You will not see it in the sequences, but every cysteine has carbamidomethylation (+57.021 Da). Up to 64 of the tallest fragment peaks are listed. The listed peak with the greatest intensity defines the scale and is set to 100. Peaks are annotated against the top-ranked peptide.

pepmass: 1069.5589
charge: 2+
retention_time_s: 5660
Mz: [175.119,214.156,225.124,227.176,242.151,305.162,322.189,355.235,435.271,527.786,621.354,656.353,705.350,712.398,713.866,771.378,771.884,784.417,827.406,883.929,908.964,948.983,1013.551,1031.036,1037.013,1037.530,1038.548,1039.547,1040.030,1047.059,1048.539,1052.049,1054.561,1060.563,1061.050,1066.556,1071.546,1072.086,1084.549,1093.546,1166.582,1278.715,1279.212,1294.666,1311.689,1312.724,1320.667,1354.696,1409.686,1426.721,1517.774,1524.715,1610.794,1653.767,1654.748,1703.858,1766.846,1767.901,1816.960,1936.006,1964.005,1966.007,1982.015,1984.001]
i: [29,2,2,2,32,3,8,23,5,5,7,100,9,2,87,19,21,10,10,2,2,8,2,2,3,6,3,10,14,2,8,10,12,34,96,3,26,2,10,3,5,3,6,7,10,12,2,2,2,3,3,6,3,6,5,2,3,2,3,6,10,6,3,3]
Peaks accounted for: 175.119 y1+, 322.189 y2+, 435.271 y3+, 621.354 y4+, 784.417 y5+, 1054.561 y7+, 1311.689 y9+, 656.353 y9++, 1426.721 y10+, 713.866 y10++, 771.378 y11++, 948.983 y14++, 242.151 b2+, 355.235 b3+, 712.398 b6+, 827.406 b7+, 1084.549 b9+, 1354.696 b11+, 1517.774 b12+, 1703.858 b13+, 908.964 b14++, 1964.005 b15+, 305.162 y2-NH3+, 1037.530 y7-NH3+, 1166.582 y8-NH3+, 1294.666 y9-NH3+, 1409.686 y10-NH3+, 705.350 y10-NH3++, 1524.715 y11-NH3+, 1653.767 y12-NH3+, 1766.846 y13-NH3+, 883.929 y13-NH3++, 225.124 b2-NH3+, 1066.556 b9-H2O+, 214.156 a2+, 1936.006 a15+, 1060.563 p-H2O++, 1061.050 p-NH3++, 227.176 int. LL, 771.884 y11++ isotope
Peptide call: LQLLEDDKENRYWIFR (prob. 0.99)
PTMs: none | Chemical formula: C98H148N26O28 | Monoisotopic mass: 2137.0956 Da | Precursor error: +3.6 ppm | Matched intensity: 82% | From protein: Poly [ADP-ribose] polymerase 1 (PARP1, P09874) | Residues: 572-587 | Stretches of unproven order: L1-Q2, L4-E5, K8-E9, N10-R11

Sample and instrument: organism=Homo sapiens. Experimental condition: treatment: SP1 motif DNA; method: label-free; reduction/alkylation: TCEP and MMTS. Digest: trypsin. Fragmentation mode: HCD.